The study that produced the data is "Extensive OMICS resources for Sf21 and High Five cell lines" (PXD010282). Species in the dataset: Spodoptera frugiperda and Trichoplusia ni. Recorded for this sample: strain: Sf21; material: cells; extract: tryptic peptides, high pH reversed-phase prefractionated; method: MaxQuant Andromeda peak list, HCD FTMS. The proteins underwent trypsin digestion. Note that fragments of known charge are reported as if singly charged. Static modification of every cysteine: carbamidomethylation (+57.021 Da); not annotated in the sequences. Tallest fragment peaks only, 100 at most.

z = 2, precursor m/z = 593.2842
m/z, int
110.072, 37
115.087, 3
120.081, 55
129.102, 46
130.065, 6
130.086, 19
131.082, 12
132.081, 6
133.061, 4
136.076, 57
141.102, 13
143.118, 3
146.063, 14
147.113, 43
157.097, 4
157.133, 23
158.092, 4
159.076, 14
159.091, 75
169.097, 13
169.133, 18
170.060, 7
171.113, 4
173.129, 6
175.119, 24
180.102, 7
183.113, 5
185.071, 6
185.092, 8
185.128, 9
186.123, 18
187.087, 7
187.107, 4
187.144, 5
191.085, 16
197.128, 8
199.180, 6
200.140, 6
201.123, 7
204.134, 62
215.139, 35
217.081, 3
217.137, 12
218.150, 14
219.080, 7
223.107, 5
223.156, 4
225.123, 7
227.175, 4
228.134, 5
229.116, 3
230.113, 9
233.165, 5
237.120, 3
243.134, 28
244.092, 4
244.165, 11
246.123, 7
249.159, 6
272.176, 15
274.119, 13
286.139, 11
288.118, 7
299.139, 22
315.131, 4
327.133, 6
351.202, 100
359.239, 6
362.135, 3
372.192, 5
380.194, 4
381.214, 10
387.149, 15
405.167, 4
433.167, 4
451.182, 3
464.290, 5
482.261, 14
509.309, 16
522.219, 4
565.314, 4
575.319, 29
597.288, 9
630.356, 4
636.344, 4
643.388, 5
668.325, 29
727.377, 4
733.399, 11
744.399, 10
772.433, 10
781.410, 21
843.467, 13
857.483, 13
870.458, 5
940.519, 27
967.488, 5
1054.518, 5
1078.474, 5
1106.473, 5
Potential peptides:
  MSWIADTYAK (almost certain, 99%)
Monoisotopic mass: 1184.5536 Da
Precursor mass error: +0.2 ppm
Share of listed intensity explained: 30%
Observed mass: 1184.554 Da
Termini: one end was not made by the enzyme
Stretches of unproven order: none
Fragment annotation: {"129.102": "y1-H2O+", "130.086": "y1-NH3+", "136.076": "Imm-Y", "147.113": "y1+", "159.091": "Imm-W", "191.085": "a2+", "200.140": "y2-H2O+", "201.123": "y2-NH3+", "218.150": "y2+", "219.080": "b2+", "288.118": "ADT internal", "381.214": "y3+", "387.149": "b3-H2O+", "451.182": "ADTY internal", "482.261": "y4+", "597.288": "y5+", "668.325": "y6+", "781.410": "y7+", "967.488": "y8+", "1054.518": "y9+"}